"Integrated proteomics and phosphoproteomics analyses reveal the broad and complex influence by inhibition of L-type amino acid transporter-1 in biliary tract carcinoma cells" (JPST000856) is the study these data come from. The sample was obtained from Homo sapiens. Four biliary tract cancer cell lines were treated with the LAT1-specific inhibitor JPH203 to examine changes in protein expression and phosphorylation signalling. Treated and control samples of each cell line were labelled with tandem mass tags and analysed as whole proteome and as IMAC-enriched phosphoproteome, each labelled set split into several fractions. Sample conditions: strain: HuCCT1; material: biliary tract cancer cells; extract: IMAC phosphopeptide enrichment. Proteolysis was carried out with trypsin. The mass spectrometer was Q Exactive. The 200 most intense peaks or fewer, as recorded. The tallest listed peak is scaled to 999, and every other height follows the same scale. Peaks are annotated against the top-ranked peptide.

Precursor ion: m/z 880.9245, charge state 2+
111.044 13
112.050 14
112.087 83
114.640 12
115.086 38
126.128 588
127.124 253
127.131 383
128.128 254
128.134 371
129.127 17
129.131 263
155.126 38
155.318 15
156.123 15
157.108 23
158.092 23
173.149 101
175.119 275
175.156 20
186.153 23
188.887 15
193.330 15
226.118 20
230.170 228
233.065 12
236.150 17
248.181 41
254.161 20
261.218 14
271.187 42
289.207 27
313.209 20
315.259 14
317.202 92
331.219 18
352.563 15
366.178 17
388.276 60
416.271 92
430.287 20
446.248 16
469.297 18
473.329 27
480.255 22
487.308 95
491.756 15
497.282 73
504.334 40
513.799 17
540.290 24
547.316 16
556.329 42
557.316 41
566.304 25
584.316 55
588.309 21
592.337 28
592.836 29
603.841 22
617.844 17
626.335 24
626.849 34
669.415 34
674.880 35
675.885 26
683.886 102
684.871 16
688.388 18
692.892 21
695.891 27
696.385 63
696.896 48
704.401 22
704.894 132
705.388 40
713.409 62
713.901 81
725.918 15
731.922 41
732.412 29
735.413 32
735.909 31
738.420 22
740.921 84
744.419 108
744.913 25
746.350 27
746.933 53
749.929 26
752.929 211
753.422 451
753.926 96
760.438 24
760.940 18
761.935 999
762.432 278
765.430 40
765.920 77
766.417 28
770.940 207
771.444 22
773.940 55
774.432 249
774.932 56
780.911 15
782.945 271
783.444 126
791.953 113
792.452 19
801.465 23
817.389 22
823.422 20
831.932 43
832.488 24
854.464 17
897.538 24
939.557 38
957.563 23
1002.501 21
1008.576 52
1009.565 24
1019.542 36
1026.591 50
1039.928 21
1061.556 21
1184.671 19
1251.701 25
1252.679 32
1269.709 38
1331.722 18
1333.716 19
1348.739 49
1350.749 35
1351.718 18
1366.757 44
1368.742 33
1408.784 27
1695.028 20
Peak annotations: y1 +R (175.119); y2 +R (331.219); y4 +PE (557.316); b1 +[+229.1629]-S (317.202); b2 +V (416.271); b3 +A (487.308); y1-H2O (157.108); y1-NH3 (158.092); y2-H2O (313.209); y4-NH3 (540.290); y5-H3PO4 (626.335); y8-H3PO4 (1009.565); b3-H2O (469.297); b4-H3PO4 (556.329); b5-H3PO4 (669.415); b7-H3PO4 (939.557); a1 (289.207); a2 (388.276); precursor-H3PO4 2+ (831.932); R-NH3 immonium (112.087); cleaved tag (230.170); tag reporter (126.128); tag reporter (127.124); tag reporter (127.131); tag reporter (128.128); tag reporter (128.134); tag reporter (129.127); tag reporter (129.131)
Top candidate: [+229.1629]-SVAS[+79.9663]LNRS[+79.9663]PERR
Match confidence: high, 99%
Modifications: a TMT 6/10/11-plex tag on the N-terminus, phosphorylation on S4 and phosphorylation on S8
Calculated monoisotopic mass: 1759.8335 Da
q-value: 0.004
Protein match: Tyrosine-protein phosphatase non-receptor type 13 (PTPN13, Q12923)
Residues: 1026-1037
Precursor neutral mass: 1759.834 Da
Order not shown by the fragments: S4-S8, P9-E10